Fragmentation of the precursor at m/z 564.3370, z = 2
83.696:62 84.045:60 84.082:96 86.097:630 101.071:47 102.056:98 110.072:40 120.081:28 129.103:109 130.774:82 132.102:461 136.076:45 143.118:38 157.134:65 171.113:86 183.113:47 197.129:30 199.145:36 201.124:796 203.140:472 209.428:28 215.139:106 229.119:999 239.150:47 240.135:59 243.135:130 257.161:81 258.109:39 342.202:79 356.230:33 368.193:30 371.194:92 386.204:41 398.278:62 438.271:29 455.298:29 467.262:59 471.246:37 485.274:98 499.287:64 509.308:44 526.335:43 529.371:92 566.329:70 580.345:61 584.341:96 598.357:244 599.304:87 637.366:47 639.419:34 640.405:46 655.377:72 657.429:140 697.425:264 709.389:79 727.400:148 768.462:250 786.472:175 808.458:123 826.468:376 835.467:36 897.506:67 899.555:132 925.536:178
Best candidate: VEIEQKVVAL
Confidence: high
Alternative assignments: none
Mass error: -0.3 ppm; Intensity explained: 78%; Cleavages seen: 8 of 9; Protein: Nesprin-1 (SYNE1, Q8NF91); Species: Homo sapiens; Observed mass: 1126.659 Da
Explained peaks:
- 229.119: b2
- 201.124: a2
- 86.097: imm(L/I)
- 203.140: y2
- 132.102: y1
- 826.468: b7
- 768.462: y7-18
- 925.536: b8
- 786.472: y7
- 727.400: b6
- 657.429: y6
- 899.555: y8
- 243.135: internal-EI
- 808.458: b7-18
- 215.139: internal-EI-28
- 102.056: imm(E)
- 485.274: internal-EQKV
- 84.082: imm(K-17)
- 529.371: y5
- 371.194: internal-IEQ
- 599.304: b5
- 171.113: internal-VA
- 257.161: internal-QK
- 709.389: b6-18
- 342.202: b3
- 499.287: internal-IEQK
- 398.278: internal-KVVA
- 84.045: imm(E-18)
- 101.071: imm(Q)
- 640.405: y6-17
- 386.204: internal-EQK
- 258.109: internal-EQ
- 143.118: internal-VA-28
- 471.246: b4
- 199.145: internal-VV
- 356.230: internal-QKV
- 368.193: internal-EQK-18
- 455.298: internal-QKVV

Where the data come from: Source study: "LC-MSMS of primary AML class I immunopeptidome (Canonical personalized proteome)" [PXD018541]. This sample is of Homo sapiens origin. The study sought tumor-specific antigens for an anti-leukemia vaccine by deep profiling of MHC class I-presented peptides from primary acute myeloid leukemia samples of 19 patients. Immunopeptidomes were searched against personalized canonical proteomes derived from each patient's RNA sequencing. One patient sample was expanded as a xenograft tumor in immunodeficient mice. Sample details: material: leukemic blasts; clinical group: acute myeloid leukemia; extract: MHC class I peptides. The peptides were not produced by a protease digestion step. Which instrument? Q Exactive HF.